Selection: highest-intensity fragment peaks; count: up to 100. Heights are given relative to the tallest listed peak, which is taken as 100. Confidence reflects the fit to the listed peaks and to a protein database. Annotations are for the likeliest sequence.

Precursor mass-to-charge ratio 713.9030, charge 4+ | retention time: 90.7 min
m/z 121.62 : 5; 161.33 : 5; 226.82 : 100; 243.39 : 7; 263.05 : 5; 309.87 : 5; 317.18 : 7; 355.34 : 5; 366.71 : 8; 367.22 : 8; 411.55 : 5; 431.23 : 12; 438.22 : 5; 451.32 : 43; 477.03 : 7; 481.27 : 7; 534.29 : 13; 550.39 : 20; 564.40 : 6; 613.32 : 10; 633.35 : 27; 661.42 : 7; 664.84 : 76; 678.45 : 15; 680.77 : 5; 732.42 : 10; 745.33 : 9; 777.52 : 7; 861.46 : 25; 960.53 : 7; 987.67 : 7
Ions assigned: y(1) 451.32, b(3) 633.35, b(5) 861.46, y(2) 550.39, y(3) 678.45, b(2) 534.29, b(4) 732.42, y(4) 777.52, y(6) 987.67, b(6) 960.53, y(3)-17 661.42
Interpretation: [+304.2071]-NDVVEVYDVLNEATPLVQVK[+304.2071]
Confidence: very strong, 99%
Mods: a TMTpro tag on the N-terminus and a TMTpro tag on K20
Chemical formula: C116[13C]14H212N26[15N]4O40
Calculated monoisotopic mass: 2851.5828 Da
Intensity explained: 38%
Bond coverage: 10 of 19
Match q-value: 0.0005
Protein match: SH3b domain-containing protein (Bd0886, Q6MPG8)
Measured neutral mass: 2851.583 Da
Order taken from the database: N1-D2, Y7-T14, P15-L16

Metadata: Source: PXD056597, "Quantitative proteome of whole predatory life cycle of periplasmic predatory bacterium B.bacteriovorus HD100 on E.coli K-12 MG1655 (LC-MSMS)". The sample material stems from Bdellovibrio bacteriovorus HD100. Recorded for this sample: strain: HD100 and K-12 MG1655; material: cell pellet; genotype: wild type; medium: Ca/HEPES buffer. For digestion, trypsin was used. MS instrument: Orbitrap Fusion Lumos.